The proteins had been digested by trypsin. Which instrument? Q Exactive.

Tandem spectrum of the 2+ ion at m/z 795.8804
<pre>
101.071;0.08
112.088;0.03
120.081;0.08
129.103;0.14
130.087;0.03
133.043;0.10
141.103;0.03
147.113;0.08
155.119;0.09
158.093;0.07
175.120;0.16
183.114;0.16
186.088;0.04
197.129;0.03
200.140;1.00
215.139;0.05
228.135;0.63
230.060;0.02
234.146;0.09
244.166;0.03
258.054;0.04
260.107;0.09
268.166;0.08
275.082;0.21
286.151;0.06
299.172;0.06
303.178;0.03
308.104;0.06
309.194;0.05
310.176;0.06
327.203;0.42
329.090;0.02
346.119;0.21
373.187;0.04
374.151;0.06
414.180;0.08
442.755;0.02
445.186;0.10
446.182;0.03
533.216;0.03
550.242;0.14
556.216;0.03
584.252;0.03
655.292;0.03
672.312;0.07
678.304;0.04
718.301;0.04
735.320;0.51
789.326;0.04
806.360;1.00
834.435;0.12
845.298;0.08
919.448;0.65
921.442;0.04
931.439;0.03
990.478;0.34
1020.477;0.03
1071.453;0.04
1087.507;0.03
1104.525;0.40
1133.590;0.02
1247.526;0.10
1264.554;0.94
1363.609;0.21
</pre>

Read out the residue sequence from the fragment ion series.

A neutral mass of 1589.746 Da follows from the precursor at m/z 795.8804 with charge 2+.

The y-ion series, read from the C-terminus, with a start of 19.018 (water plus a proton):
y1 175.120: +156.102 = R
y2 303.178: +128.058 = Q
y4 550.242: +247.064 = a mass that would fit C(+57.02) + S
y5 678.304: +128.062 = Q
y6 735.320: +57.016 = G
y7 806.360: +71.040 = A
y8 919.448: +113.088 = L/I
y9 990.478: +71.030 = A
y10 1104.525: +114.047 = N
y11 1264.554: +160.029 = C(+57.02)
The gap from the last y ion to the whole peptide (MH+) is 326.20, which corresponds to residues left unassigned

b ions: N-terminus first, starting mass one proton (1.007):
b2 228.135: +227.128 = a mass that would fit A + R, or L/I + N, or Q + V
b3 327.203: +99.068 = V
b ion 672.312: +345.109 = residues left unassigned

What the steps support is <gap 227.128>VC(+57.02)NALAGQ<gap 247.064>QR; they leave the rest open. Leu and Ile weigh the same, so both are written L.

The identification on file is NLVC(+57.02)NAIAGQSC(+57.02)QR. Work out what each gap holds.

227.128 = NL (calculated 227.127)
247.064 = SC(+57.02) (calculated 247.063)
Whole peptide: calculated 1589.740 Da, measured 1589.746.

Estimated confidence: 99%
Peak labels:
ion	m/z
y1	175.120
y2	303.178
y4	550.242
y5	678.304
y6	735.320
y7	806.360
y8	919.448
y9	990.478
y10	1104.525
y11	1264.554
b2	228.135
b3	327.203
b6	672.312
y1-NH3	158.093
y2-NH3	286.151
y3-NH3	446.182
y4-NH3	533.216
y6-NH3	718.301
y7-NH3	789.326
y10-NH3	1087.507
y11-NH3	1247.526
b3-H2O	309.194
b3-NH3	310.176
b5-NH3	584.252
b6-NH3	655.292
a2	200.140
int. NA	186.088
int. VC(+57.02)	260.107
int. C(+57.02)N	275.082
int. NAI	299.172
int. C(+57.02)NA	346.119
int. VC(+57.02)N	374.151
int. VC(+57.02)NA	445.186
Q immonium	101.071
R-NH3 immonium	112.088
C(cam) immonium	133.043